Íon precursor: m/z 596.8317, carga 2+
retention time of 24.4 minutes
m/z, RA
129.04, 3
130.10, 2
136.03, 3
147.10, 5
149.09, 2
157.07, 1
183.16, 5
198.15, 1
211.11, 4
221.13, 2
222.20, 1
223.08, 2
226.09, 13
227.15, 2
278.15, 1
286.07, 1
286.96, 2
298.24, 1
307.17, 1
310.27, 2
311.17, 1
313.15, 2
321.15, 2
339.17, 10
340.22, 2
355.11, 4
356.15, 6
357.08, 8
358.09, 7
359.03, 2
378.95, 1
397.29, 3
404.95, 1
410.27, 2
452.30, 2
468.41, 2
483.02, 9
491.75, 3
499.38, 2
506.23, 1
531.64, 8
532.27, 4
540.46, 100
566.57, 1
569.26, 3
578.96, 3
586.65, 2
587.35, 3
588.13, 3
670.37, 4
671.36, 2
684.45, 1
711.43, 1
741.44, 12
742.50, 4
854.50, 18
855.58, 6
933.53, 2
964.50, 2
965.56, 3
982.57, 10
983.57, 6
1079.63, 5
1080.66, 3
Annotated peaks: 147.10 is y(1) +K; 310.27 is y(2) +Y; 397.29 is y(3) +S; 569.26 is y(5) +TA; 670.37 is y(6) +T; 741.44 is y(7) +A; 854.50 is y(8) +L; 982.57 is y(9) +Q; 491.75 is y(9)^2; 1079.63 is y(10) +P; 540.46 is y(10)^2; 211.11 is b(2) +IP; 339.17 is b(3) +Q; 452.30 is b(4) +L; 129.04 is y(1)-H2O; 965.56 is y(9)-NH3; 483.02 is y(9)-H2O^2; 183.16 is a(2); 136.03 is imm Y; 671.36 is y(6) iso1; 742.50 is y(7) iso1; 983.57 is y(9) iso1; 1080.66 is y(10) iso1
Hits:
1. IPQLATTASYK, probability 99%
Modified residues: none
Theoretical neutral mass: 1191.6499 Da
Precursor error: -0.9 ppm
Bond coverage: 9 of 10
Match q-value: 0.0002

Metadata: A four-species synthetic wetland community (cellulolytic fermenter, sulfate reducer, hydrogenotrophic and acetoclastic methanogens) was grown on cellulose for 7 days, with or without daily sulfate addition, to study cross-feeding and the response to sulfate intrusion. Sample details: organism: Ruminiclostridium cellulolyticum + Desulfovibrio vulgaris + Methanospirillum hungatei + Methanosaeta concilii; strain: H10 + Hildenborough + JF-1 + GP6; material: cells (quad-culture cell pellet); medium: modified VM medium with 10 g/L cellulose. Proteins were digested with trypsin. The instrument in this experiment was LTQ Orbitrap Elite; ions were fragmented by HCD. The fragment scans are low resolution (about ±0.5 m/z).